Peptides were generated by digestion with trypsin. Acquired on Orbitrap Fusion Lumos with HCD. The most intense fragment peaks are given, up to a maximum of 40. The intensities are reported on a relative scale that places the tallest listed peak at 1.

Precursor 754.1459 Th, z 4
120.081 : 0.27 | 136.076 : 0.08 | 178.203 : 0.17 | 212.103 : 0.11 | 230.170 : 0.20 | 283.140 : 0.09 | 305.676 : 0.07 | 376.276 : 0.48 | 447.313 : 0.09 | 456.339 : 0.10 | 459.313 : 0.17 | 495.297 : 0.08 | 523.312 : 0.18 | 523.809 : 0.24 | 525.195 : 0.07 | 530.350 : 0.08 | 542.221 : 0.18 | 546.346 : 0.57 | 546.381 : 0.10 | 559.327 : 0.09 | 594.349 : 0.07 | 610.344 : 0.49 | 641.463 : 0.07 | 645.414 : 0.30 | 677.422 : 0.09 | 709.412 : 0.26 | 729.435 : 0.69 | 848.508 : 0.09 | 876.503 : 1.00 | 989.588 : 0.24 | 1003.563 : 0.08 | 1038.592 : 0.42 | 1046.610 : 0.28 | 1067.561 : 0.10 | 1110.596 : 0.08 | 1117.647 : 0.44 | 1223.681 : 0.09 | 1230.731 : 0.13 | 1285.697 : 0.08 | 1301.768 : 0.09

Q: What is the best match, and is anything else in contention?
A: (+229.16)-LISGEFIGALAM(+15.99)SEPNAGSDVVSM(+15.99)K(+229.16)
ID confidence: 0.99

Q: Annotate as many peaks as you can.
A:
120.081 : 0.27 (F immonium) | 136.076 : 0.08 (?) | 178.203 : 0.17 (?) | 212.103 : 0.11 (int. PN) | 230.170 : 0.20 (whole tag) | 283.140 : 0.09 (int. PNA) | 305.676 : 0.07 (y3(2+)) | 376.276 : 0.48 (y1) | 447.313 : 0.09 (?) | 456.339 : 0.10 (b2) | 459.313 : 0.17 (y2-CH4SO) | 495.297 : 0.08 (?) | 523.312 : 0.18 (y2) | 523.809 : 0.24 (?) | 525.195 : 0.07 (?) | 530.350 : 0.08 (?) | 542.221 : 0.18 (int. PNAGSD) | 546.346 : 0.57 (y3-CH4SO) | 546.381 : 0.10 (?) | 559.327 : 0.09 (?) | 594.349 : 0.07 (?) | 610.344 : 0.49 (y3) | 641.463 : 0.07 (?) | 645.414 : 0.30 (y4-CH4SO) | 677.422 : 0.09 (?) | 709.412 : 0.26 (y4) | 729.435 : 0.69 (b5) | 848.508 : 0.09 (a6) | 876.503 : 1.00 (b6) | 989.588 : 0.24 (b7) | 1003.563 : 0.08 (y8-CH4SO) | 1038.592 : 0.42 (?) | 1046.610 : 0.28 (b8) | 1067.561 : 0.10 (y8) | 1110.596 : 0.08 (?) | 1117.647 : 0.44 (b9) | 1223.681 : 0.09 (?) | 1230.731 : 0.13 (b10) | 1285.697 : 0.08 (y11-CH4SO) | 1301.768 : 0.09 (b11)

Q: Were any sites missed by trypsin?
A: Missed cleavages: none.

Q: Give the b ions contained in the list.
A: b2, b5, b6, b7, b8, b9, b10 and b11.

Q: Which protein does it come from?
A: Isovaleryl-CoA dehydrogenase, mitochondrial (Ivd, Q9JHI5), residues 154 to 178.

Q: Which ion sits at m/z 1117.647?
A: The peak at m/z 1117.647 belongs to b9, i.e. the first 9 residues (LISGEFIGA), charge 1+.